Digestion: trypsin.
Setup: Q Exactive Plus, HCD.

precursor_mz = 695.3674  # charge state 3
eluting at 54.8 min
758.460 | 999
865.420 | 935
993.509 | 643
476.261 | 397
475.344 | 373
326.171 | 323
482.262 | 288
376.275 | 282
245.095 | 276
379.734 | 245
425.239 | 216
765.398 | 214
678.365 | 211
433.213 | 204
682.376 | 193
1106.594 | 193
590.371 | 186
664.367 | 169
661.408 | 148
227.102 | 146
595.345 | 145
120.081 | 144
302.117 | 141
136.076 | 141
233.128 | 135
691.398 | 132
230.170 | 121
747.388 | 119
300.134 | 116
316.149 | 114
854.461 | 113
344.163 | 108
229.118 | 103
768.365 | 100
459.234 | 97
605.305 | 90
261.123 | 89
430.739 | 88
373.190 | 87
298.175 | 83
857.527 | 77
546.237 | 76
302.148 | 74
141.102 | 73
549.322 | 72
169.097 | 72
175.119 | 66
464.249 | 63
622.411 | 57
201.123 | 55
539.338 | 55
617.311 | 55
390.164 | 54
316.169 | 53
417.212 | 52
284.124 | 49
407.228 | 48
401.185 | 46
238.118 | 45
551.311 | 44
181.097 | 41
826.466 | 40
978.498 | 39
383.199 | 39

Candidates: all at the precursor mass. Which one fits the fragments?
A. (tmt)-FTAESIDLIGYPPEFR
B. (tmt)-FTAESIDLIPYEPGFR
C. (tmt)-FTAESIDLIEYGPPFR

Option: B; peptide: (tmt)-FTAESIDLIPYEPGFR. Matching b and y ions: 9 for A, 12 for B and 9 for C.

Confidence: secure, 99%
Identified fragments:
120.08,imm F
136.08,imm Y
175.12,y1
230.17,cleaved tag
284.12,int. EPG
302.15,int. PGF
316.15,int. SID
390.16,int. PYE
433.21,y7(2+)
459.23,y4-17
476.26,y4
549.32,b3
605.31,y5
678.37,b4
747.39,b5-18
765.40,b5
768.37,y6
865.42,y7
978.50,y8
993.51,b7
1106.59,b8